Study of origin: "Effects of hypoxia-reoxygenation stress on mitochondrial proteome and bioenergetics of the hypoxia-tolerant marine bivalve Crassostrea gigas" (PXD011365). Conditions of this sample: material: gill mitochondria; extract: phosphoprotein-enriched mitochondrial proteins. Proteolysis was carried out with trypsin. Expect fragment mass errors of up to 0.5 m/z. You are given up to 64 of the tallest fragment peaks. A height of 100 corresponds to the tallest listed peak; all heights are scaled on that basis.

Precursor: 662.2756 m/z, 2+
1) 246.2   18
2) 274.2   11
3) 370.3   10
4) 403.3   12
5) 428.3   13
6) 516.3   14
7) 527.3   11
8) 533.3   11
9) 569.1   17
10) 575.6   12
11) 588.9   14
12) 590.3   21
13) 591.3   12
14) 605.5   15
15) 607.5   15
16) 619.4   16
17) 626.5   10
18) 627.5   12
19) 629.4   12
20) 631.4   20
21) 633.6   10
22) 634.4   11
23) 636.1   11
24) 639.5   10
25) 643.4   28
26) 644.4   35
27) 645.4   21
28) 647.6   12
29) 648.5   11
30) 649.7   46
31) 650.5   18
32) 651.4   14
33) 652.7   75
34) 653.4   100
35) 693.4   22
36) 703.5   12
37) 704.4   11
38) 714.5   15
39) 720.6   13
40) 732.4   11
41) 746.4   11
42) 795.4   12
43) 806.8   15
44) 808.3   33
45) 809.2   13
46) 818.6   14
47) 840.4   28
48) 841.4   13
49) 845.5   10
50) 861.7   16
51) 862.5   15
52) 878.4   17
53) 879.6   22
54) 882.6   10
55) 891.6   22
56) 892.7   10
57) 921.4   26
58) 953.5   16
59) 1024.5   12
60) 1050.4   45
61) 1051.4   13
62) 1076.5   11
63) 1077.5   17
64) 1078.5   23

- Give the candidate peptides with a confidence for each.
  C(cam)IELDC(cam)WDGR
Reliability: 0.99

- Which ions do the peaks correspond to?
  - 533.3: y4
- 693.4: y5
- 808.3: y6
- 921.4: y7
- 1050.4: y8
- 274.2: b2
- 403.3: b3
- 516.3: b4
- 631.4: b5
- 246.2: a2
- 653.4: precursor-H2O²⁺
- 809.2: y6 isotope
- 1051.4: y8 isotope

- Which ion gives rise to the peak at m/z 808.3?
  m/z 808.3 corresponds to y6, i.e. the last 6 residues (DCWDGR), charge 1+.

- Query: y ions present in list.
  y4, y5, y6, y7 and y8.